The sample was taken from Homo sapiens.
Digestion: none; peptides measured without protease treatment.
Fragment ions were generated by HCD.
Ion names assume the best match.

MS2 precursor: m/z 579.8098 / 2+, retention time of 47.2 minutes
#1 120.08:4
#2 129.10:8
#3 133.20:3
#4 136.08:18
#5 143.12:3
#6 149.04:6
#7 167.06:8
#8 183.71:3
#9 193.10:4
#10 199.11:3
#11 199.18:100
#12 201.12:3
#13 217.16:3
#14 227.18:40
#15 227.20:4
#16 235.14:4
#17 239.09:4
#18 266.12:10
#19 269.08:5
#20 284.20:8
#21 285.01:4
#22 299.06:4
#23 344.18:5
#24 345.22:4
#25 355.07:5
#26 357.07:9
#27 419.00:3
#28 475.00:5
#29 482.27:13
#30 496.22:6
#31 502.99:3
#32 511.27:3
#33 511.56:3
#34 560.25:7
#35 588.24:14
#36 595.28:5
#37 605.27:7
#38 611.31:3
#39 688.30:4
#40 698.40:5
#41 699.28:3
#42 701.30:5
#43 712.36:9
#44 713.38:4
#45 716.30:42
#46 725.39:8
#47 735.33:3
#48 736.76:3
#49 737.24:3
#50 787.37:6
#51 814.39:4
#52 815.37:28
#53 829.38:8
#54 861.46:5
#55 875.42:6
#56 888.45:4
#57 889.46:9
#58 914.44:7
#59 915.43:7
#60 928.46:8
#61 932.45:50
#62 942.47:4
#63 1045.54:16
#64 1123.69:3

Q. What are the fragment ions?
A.
  136.08 imm(Y)
  199.18 a2
  217.16 y2
  227.18 b2
  266.12 int HQ
  284.20 b3
  345.22 y3
  482.27 y4
  496.22 int TEHQ
  611.31 y5
  712.36 y6
  875.42 y7
  914.44 y8-H2O
  915.43 y8-NH3
  932.45 y8
  942.47 b8
  1045.54 y9

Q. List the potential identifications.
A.
#1 ILGYTEHQVV, 99%

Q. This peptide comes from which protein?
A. Glyceraldehyde-3-phosphate dehydrogenase (GAPDH, P04406), residues 273 to 282.

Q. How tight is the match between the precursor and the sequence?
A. m/z (calc) = 579.8113; error = -2.6 ppm.

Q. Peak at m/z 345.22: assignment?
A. m/z 345.22, ion y3, the last 3 residues (QVV), charge 1+.

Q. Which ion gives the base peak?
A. Ion: a2. m/z: 199.18. Corresponds to the first 2 residues (IL), charge 1+, minus CO.